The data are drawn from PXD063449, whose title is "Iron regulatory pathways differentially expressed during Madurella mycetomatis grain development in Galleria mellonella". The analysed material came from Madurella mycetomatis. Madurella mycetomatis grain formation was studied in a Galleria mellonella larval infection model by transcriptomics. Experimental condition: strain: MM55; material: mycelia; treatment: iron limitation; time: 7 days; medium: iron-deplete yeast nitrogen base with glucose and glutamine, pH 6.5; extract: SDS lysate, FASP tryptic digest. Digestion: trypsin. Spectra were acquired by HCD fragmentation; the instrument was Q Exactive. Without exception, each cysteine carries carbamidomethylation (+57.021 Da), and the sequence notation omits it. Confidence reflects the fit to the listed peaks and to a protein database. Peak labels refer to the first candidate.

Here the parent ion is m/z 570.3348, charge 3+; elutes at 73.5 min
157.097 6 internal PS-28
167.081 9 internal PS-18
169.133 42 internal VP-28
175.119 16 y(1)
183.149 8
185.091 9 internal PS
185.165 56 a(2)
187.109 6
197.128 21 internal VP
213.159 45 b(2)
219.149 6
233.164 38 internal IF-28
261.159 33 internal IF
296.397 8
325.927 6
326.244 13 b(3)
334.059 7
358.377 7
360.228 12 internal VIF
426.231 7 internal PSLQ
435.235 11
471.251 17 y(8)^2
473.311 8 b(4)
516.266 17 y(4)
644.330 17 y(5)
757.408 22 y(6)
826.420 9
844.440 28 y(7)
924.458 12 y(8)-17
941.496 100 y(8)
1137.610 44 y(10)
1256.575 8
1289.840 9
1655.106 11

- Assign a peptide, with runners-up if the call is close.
  - IVIFVPVPSLQGFHR (0.99)

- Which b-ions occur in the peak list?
  b2, b3 and b4.